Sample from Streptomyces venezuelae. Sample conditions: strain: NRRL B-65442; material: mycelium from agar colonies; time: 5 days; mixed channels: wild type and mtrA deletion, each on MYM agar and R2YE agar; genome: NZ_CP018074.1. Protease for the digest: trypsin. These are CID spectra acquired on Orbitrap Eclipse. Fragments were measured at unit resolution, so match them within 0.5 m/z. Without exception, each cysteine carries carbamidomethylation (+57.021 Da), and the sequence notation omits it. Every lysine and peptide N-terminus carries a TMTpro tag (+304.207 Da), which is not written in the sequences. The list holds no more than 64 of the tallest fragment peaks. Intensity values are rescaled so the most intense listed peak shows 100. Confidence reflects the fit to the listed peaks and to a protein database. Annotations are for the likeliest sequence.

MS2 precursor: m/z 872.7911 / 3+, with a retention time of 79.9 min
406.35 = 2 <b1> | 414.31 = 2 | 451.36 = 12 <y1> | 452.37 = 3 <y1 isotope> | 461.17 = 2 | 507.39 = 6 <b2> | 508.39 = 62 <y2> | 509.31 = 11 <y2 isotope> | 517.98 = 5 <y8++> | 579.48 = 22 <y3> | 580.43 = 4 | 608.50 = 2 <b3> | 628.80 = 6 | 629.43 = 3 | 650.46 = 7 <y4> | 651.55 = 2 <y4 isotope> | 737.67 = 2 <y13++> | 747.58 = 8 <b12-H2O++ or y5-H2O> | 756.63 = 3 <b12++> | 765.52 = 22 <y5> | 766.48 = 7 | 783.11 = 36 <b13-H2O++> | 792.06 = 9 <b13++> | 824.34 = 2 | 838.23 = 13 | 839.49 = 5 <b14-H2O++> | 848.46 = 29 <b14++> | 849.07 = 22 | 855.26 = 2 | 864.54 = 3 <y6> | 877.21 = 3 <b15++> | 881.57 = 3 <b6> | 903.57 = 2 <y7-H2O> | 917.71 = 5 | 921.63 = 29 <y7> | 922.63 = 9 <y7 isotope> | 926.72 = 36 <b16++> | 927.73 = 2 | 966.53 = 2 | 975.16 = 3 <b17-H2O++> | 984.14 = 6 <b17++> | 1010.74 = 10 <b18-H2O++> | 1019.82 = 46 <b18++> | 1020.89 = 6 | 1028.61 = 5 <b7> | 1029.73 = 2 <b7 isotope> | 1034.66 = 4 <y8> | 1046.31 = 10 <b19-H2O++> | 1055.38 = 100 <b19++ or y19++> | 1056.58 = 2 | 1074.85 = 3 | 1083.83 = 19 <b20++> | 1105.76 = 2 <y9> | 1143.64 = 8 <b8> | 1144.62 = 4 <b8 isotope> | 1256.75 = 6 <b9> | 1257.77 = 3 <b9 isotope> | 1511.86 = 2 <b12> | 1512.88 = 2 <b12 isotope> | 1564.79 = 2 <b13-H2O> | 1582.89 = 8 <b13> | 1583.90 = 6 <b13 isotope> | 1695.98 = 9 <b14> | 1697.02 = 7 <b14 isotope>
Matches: {"TTTGTDFDLDAS(-18.01)AIGVDAAGK": "45%", "TTTGTDFDLD(-18.01)ASAIGVDAAGK": "40%"}
The peaks do not settle the modification site.
Observed mass: 2615.351 Da